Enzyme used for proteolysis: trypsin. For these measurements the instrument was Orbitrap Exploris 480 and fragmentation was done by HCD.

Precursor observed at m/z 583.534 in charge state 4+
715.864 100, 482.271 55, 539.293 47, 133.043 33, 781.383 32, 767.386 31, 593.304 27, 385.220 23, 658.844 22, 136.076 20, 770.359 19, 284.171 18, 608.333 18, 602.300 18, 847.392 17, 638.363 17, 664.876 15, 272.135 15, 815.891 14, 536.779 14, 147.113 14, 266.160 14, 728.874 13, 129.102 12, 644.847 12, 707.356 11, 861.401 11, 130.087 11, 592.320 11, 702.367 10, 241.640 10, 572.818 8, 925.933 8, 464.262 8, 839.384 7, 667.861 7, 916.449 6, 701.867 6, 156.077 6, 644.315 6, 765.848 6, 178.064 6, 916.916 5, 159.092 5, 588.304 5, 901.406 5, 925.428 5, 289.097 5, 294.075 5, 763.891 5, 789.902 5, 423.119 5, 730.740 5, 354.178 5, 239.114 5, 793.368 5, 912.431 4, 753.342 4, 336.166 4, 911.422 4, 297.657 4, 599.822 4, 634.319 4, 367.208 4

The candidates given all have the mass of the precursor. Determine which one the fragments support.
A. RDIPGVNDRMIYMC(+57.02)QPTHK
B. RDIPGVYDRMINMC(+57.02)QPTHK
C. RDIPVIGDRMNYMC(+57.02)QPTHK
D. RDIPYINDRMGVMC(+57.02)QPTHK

The answer is RDIPGVYDRMINMC(+57.02)QPTHK, option B. Number of matched b and y ions: 15 for A, 20 for B, 12 for C and 12 for D.

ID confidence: high, 99%
Labelled peaks: {"147.113": "y1", "284.171": "y2", "770.359": "y6", "901.406": "y7", "765.848": "y12^2", "847.392": "y13^2", "272.135": "b2", "385.220": "b3", "482.271": "b4", "241.640": "b4^2", "539.293": "b5", "638.363": "b6", "916.449": "b8", "536.779": "b9^2", "602.300": "b10^2", "658.844": "b11^2", "715.864": "b12^2", "781.383": "b13^2", "861.401": "b14^2", "925.428": "b15^2", "129.102": "y1-H2O", "130.087": "y1-NH3", "266.160": "y2-H2O", "592.320": "y5-H2O", "593.304": "y5-NH3", "753.342": "y6-NH3", "367.208": "b3-H2O", "464.262": "b4-H2O", "707.356": "b12-NH3^2", "916.916": "b15-NH3^2", "239.114": "int TH", "289.097": "int C(+57.02)Q", "336.166": "int PTH", "133.043": "imm C(cam)", "136.076": "imm Y", "925.933": "b15^2 iso1"}